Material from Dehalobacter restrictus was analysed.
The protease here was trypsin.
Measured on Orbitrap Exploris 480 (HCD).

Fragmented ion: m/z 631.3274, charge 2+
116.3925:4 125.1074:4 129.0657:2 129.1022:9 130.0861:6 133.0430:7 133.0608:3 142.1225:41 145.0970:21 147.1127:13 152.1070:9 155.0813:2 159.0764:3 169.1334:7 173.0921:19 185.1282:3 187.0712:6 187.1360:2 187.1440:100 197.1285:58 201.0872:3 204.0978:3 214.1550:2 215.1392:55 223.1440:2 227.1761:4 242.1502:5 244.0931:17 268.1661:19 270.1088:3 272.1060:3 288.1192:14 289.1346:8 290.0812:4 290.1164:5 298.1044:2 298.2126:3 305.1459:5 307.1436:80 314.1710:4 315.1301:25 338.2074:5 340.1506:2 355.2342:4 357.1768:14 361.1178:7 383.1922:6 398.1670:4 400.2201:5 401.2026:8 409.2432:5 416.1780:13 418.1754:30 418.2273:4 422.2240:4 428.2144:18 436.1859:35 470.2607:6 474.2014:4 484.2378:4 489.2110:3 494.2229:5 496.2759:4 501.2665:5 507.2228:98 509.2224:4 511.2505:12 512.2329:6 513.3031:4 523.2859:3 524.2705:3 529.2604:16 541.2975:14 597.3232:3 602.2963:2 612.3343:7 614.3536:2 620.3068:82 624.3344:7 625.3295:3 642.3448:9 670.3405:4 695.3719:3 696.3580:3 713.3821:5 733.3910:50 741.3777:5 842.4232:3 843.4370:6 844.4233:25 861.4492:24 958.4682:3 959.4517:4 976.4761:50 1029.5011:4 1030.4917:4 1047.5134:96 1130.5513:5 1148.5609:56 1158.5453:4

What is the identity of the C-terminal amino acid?
It is lysine (K).

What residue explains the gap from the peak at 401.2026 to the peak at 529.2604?
Gap: 128.0578 | Match: glutamine (Q) | Residue mass: 128.0586

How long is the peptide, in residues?
Peptide length = 11 residues.

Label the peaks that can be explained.
147.1127 = y(1)+; 307.1436 = y(2)+; 436.1859 = y(3)+; 507.2228 = y(4)+; 620.3068 = y(5)+; 733.3910 = y(6)+; 861.4492 = y(7)+; 976.4761 = y(8)+; 1047.5134 = y(9)+; 1148.5609 = y(10)+; 215.1392 = b(2)+; 401.2026 = b(4)+; 529.2604 = b(5)+; 642.3448 = b(6)+; 129.1022 = y(1)-H2O+; 130.0861 = y(1)-NH3+; 289.1346 = y(2)-H2O+; 290.1164 = y(2)-NH3+; 418.1754 = y(3)-H2O+; 489.2110 = y(4)-H2O+; 602.2963 = y(5)-H2O+; 843.4370 = y(7)-H2O+; 844.4233 = y(7)-NH3+; 422.2240 = y(7)-H2O++; 958.4682 = y(8)-H2O+; 959.4517 = y(8)-NH3+; 1029.5011 = y(9)-H2O+; 1030.4917 = y(9)-NH3+; 1130.5513 = y(10)-H2O+; 197.1285 = b(2)-H2O+; 268.1661 = b(3)-H2O+; 383.1922 = b(4)-H2O+; 511.2505 = b(5)-H2O+; 512.2329 = b(5)-NH3+; 624.3344 = b(6)-H2O+; 187.1440 = a(2)+; 501.2665 = a(5)+; 614.3536 = a(6)+; 145.0970 = internal-TA-CO; 155.0813 = internal-TA-H2O; 159.0764 = internal-AD-CO; 173.0921 = internal-TA; 185.1282 = internal-LA; 187.0712 = internal-AD; 201.0872 = internal-AE; 214.1550 = internal-QL-CO; 227.1761 = internal-LL; 242.1502 = internal-QL; 244.0931 = internal-DQ; 270.1088 = internal-TAD-H2O; 288.1192 = internal-TAD; 290.0812 = internal-EC[Carbamidomethyl]; 298.2126 = internal-LLA; 314.1710 = internal-LAE; 315.1301 = internal-ADQ; 355.2342 = internal-QLL; 357.1768 = internal-DQL; 361.1178 = internal-AEC[Carbamidomethyl]; 416.1780 = internal-TADQ; 428.2144 = internal-ADQL; 470.2607 = internal-DQLL; 474.2014 = internal-LAEC[Carbamidomethyl]; 133.0430 = Imm-C(cam)

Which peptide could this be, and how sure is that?
ITADQLLAEC[Carbamidomethyl]K
P(correct): 99%